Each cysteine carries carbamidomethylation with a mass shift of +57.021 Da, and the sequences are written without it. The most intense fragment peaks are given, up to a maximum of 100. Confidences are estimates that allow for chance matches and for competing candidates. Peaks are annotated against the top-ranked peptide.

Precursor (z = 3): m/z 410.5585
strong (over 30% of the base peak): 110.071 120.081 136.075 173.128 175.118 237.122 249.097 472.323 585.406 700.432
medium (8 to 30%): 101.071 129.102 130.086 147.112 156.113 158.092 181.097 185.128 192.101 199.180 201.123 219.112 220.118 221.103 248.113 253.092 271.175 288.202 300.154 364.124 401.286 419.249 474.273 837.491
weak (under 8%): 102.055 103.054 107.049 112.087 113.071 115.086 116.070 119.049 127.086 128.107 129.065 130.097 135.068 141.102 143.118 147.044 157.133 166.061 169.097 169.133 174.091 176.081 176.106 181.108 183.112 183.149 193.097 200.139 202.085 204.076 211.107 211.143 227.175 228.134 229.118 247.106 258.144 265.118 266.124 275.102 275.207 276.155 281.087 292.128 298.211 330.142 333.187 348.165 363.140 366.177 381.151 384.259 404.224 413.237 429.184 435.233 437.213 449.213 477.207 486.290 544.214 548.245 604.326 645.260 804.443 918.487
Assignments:
- y1 +R, 175.118
- y2 +L, 288.202
- y3 +L, 401.286
- y4 +A, 472.323
- y5 +L, 585.406
- y6 +D, 700.432
- y7 +H, 837.491
- y7(2+), 419.249
- b2 +TY, 265.118
- b5 +QHD, 645.260
- y1-NH3, 158.092
- y2-NH3, 271.175
- y3-NH3, 384.259
- y8-H2O(2+), 474.273
- b2-H2O, 247.106
- a2, 237.122
- int. LA-CO, 157.133
- int. LA, 185.128
- int. LL-CO, 199.180
- int. DL-CO, 201.123
- int. LL, 227.175
- int. DL, 229.118
- int. HD, 253.092
- int. QH, 266.124
- int. YQ, 292.128
- int. LAL, 298.211
- int. DLA, 300.154
- int. HDL, 366.177
- int. QHD, 381.151
- int. DLAL, 413.237
- int. YQH, 429.184
- int. HDLA, 437.213
- int. YQHD, 544.214
- imm. Q, 101.071
- imm. H, 110.071
- imm. R-NH3, 112.087
- imm. Y, 136.075
Possible identities: {"TYQHDLALLR": "almost certain"}
Molecular formula: C55H88N16O16
Monoisotopic mass: 1228.6564 Da
Precursor error: -2.2 ppm
Backbone bonds with an ion: 8 of 9
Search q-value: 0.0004
Source protein: Coagulation factor XII (F12, D3ZTE0)
Protein's organism: Rattus norvegicus

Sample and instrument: The sample under study is from Rattus norvegicus. Sample details: method: nanoLC-MS/MS, data-dependent acquisition, label-free. Enzyme: trypsin.